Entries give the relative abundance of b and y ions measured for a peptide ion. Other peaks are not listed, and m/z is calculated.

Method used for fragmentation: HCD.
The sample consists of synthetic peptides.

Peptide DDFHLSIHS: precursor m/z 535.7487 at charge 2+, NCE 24
106.050(38) <y1>
231.061(51) <b2>
243.109(211) <y2>
347.188(235) <y6++>
356.193(36) <y3>
378.130(26) <b3>
420.722(605) <y7++>
443.225(232) <y4>
478.235(175) <y8++>
483.227(1000) <b8++>
515.188(205) <b4>
556.309(269) <y5>
628.273(156) <b5>
693.368(157) <y6>
715.305(68) <b6>
828.389(99) <b7>
840.436(32) <y7>

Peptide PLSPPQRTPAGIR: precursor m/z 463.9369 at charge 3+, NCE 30
175.119(35) <y1>
211.144(111) <b2>
257.161(2) <y5++>
298.176(49) <b3>
345.224(2) <y3>
385.735(4) <y7++>
439.248(1) <b8++>
449.764(7) <y8++>
498.291(89) <y9++>
513.314(21) <y5>
546.817(372) <y10++>
590.333(1000) <y11++>
614.362(13) <y6>
646.875(438) <y12++>

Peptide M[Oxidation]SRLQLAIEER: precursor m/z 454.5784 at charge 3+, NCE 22
175.119(37) <y1>
235.075(7) <b2>
273.648(174) <y4++>
304.162(152) <y2>
309.166(83) <y5++>
316.663(426) <b5++>
365.708(48) <y6++>
373.205(444) <b6++>
408.723(290) <b7++>
429.738(8) <y7++>
433.204(352) <y3>
465.266(36) <b8++>
486.280(8) <y8++>
504.260(50) <b4>
529.787(9) <b9++>
546.288(1000) <y4>
564.330(54) <y9++>
607.846(148) <y10++>
617.325(699) <y5>
632.318(461) <b5>
730.409(218) <y6>
745.403(222) <b6>
816.440(203) <b7>
858.468(6) <y7>
929.524(10) <b8>

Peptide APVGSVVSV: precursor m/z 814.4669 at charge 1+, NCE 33
118.086(13) <y1>
169.097(597) <b2>
205.118(150) <y2>
268.166(419) <b3>
304.187(127) <y3>
325.187(739) <b4>
412.219(718) <b5>
511.287(1000) <b6>
610.356(443) <b7>
697.388(107) <b8>
743.430(99) <y8>

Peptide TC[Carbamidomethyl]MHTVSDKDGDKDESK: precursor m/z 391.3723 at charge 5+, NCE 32
147.113(456) <y1>
234.145(1000) <y2>
262.086(169) <b2>
265.596(88) <b4++>
303.658(133) <y5++>
361.172(55) <y6++>
363.187(237) <y3>
389.682(407) <y7++>
408.518(109) <y11+++>
447.196(256) <y8++>
478.214(533) <y4>
511.243(168) <y9++>
520.909(43) <y14+++>
530.185(250) <b4>
568.757(109) <y10++>
606.309(226) <y5>
612.273(334) <y11++>
721.336(51) <y6>
778.358(274) <y7>
893.385(278) <y8>